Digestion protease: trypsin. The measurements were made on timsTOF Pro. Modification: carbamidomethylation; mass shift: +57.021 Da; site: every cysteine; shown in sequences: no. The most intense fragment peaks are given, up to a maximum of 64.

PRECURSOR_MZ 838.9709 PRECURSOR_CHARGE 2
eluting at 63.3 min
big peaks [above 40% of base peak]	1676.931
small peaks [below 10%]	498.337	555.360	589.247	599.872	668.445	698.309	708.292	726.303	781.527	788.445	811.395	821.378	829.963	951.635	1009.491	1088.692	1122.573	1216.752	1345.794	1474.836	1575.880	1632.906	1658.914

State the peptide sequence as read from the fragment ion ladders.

Charge 2+ and m/z 838.9709 put the neutral mass of the precursor at 1675.927 Da.

y ladder as read from the C-terminus, with water plus a proton (19.018) as the base:
y 498.337: +479.319 = a gap of unknown composition
y 555.360: +57.023 = G
y 668.445: +113.085 = L/I
y 781.527: +113.082 = L/I
y 951.635: +170.108 = perhaps A + V, or G + L/I (order unknown)
y 1088.692: +137.057 = H
y 1216.752: +128.060 = Q
y 1345.794: +129.042 = E
y 1474.836: +129.042 = E
y 1575.880: +101.044 = T
The whole peptide (MH+) lies 101.05 above the last y ion, matching T

b series, N-terminal end first, starting from the mass of a proton (1.007):
b 589.247: +588.240 = a gap of unknown composition
b 726.303: +137.056 = H
b 1009.491: +283.188 = a gap of unknown composition
b 1122.573: +113.082 = L/I

So far the sequence reads TTEEQH<gap 170.108>LLG<gap 479.319>, with masses in place of the unread parts. Each L may be isoleucine.

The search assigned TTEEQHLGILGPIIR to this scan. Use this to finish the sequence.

170.108: LG, 170.106 by calculation
479.319: PIIR, 479.322 by calculation
Peptide mass: 1675.926 Da (calculated).

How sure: 99%
Identified fragments: 1676.931 [precursor], 1088.692 [y10], 555.360 [y5], 951.635 [y9], 726.303 [b6], 668.445 [y6], 1474.836 [y13], 829.963 [precursor-H2O^2], 1345.794 [y12], 1216.752 [y11], 1009.491 [b9], 1575.880 [y14], 698.309 [a6], 1122.573 [b10], 781.527 [y7], 589.247 [b5], 708.292 [b6-H2O], 498.337 [y4], 821.378 [b7-H2O], 788.445 [y14^2]